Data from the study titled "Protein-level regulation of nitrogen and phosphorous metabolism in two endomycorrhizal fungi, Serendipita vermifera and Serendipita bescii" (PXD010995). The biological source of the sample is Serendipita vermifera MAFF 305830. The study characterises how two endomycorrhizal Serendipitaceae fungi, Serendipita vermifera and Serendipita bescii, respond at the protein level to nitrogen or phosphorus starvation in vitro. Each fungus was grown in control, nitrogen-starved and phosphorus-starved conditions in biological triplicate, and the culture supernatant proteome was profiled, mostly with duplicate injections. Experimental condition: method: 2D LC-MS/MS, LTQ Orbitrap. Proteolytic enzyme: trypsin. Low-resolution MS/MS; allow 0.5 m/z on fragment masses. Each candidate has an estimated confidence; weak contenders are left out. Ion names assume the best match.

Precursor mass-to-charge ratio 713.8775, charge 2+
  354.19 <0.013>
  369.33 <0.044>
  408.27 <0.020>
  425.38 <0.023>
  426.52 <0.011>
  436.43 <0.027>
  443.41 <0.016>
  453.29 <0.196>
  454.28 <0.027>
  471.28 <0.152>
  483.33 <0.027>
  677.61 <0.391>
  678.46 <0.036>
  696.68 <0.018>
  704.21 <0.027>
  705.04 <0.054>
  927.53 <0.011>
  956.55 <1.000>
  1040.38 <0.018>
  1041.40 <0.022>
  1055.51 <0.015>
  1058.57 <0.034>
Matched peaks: b_4-H2O = 354.19 | y_3 = 369.33 | b_5-H2O = 453.29 | b_5 = 471.28 | y_4 = 483.33 | parent-H2O^2 = 705.04 | b_9-NH3 = 927.53 | y_8 = 956.55 | b_10-NH3 = 1041.40 | b_10 = 1058.57
Assignment: GVNTVPNYVNPPR
Confidence in the match: 90%
Alternatives: -
Modified residues: none | Formula: C63H99N19O19 | Precursor error: +2.8 ppm | Intensity explained: 71% | Source protein: Laccase (M408DRAFT_327727, A0A0C3ASH0) | Precursor neutral mass: 1425.740 Da